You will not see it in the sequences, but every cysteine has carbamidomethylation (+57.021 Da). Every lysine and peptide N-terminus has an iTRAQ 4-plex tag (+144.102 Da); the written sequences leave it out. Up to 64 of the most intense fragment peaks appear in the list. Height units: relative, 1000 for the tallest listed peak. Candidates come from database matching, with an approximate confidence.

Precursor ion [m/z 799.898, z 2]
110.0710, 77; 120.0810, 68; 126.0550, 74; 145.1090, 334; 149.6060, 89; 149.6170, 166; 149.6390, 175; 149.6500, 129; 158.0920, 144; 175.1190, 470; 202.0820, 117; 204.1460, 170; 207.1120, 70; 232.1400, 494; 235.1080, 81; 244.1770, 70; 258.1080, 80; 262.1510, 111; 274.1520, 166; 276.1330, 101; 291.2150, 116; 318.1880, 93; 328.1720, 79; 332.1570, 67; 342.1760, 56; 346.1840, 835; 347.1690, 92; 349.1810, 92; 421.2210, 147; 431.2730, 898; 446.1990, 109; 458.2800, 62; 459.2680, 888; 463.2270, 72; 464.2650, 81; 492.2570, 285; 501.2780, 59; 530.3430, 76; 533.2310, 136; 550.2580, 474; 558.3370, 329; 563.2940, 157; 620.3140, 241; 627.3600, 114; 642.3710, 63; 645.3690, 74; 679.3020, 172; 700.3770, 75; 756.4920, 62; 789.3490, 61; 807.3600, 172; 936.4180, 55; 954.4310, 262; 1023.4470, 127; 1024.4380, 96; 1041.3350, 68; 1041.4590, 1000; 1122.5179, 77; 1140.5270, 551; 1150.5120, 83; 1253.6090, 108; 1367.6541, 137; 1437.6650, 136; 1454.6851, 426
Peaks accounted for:
F immonium	120.08
tag ion	145.11
y1-NH3	158.09
y1	175.12
internal SN	202.08
a1	204.15
internal SF-CO	207.11
b1	232.14
internal SF	235.11
internal QE	258.11
y2	262.15
internal FQ	276.13
a2	318.19
b2-H2O	328.17
y3-NH3	332.16
b2	346.18
y3	349.18
a3	431.27
y4-NH3	446.20
b3	459.27
y4	463.23
a4	530.34
y5-NH3	533.23
y5	550.26
b4	558.34
b5-H2O	627.36
b5	645.37
y6	679.30
y7-H2O	789.35
y7	807.36
y8-H2O	936.42
y8	954.43
y9-H2O	1023.45
y9-NH3	1024.44
y9	1041.46
y10-H2O	1122.52
y10	1140.53
y11	1253.61
y12	1367.65
Leading candidate: SNLVSFQESNSSR
Confidence: high, 99%
Other possibilities: none found
Mods: only the fixed ones
Elemental formula: C63[13C]3H107N20[15N]O25
Theoretical neutral mass: 1597.7818 Da
Backbone bonds with an ion: 12 of 12
Protein: Tektin-3 (Tekt3, Q6X6Z7)
Residues: 102-114
Precursor neutral mass: 1597.781 Da

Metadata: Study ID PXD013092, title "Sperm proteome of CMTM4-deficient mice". Biological source: Mus musculus. Sample conditions: material: sperm; itraq mix: Cmtm4 knockout and wild type. Digestion protease: trypsin. Recorded on Q Exactive.